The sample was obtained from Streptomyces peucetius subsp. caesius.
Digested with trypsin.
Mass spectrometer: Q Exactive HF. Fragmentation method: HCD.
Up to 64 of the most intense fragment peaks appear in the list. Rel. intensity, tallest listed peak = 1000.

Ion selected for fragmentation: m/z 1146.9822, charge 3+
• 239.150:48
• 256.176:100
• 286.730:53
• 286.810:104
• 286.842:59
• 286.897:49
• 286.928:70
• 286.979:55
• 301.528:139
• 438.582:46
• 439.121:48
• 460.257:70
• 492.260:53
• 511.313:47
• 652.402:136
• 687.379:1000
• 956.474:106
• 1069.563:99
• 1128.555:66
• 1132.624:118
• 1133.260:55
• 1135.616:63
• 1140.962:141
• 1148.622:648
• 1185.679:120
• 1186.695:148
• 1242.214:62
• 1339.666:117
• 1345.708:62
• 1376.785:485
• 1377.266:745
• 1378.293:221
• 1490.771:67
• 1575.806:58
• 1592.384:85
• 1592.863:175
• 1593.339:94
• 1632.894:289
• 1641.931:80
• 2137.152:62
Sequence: RVPAGAVVVGIGARPATGLLAGSGIELGPDGAVVADR (possible)
Measured neutral mass: 3437.925 Da
Assignments:
• 239.150:48 [b2-NH3]
• 256.176:100 [b2]
• 286.730:53 [?]
• 286.810:104 [?]
• 286.842:59 [?]
• 286.897:49 [?]
• 286.928:70 [?]
• 286.979:55 [?]
• 301.528:139 [?]
• 438.582:46 [?]
• 439.121:48 [?]
• 460.257:70 [y4]
• 492.260:53 [?]
• 511.313:47 [?]
• 652.402:136 [b14²⁺]
• 687.379:1000 [y7]
• 956.474:106 [y10]
• 1069.563:99 [y11]
• 1128.555:66 [?]
• 1132.624:118 [?]
• 1133.260:55 [?]
• 1135.616:63 [?]
• 1140.962:141 [p-H2O³⁺]
• 1148.622:648 [?]
• 1185.679:120 [b26²⁺]
• 1186.695:148 [?]
• 1242.214:62 [b27²⁺]
• 1339.666:117 [?]
• 1345.708:62 [?]
• 1376.785:485 [b30²⁺]
• 1377.266:745 [?]
• 1378.293:221 [?]
• 1490.771:67 [?]
• 1575.806:58 [?]
• 1592.384:85 [y35²⁺]
• 1592.863:175 [?]
• 1593.339:94 [?]
• 1632.894:289 [b36²⁺]
• 1641.931:80 [y36²⁺]
• 2137.152:62 [?]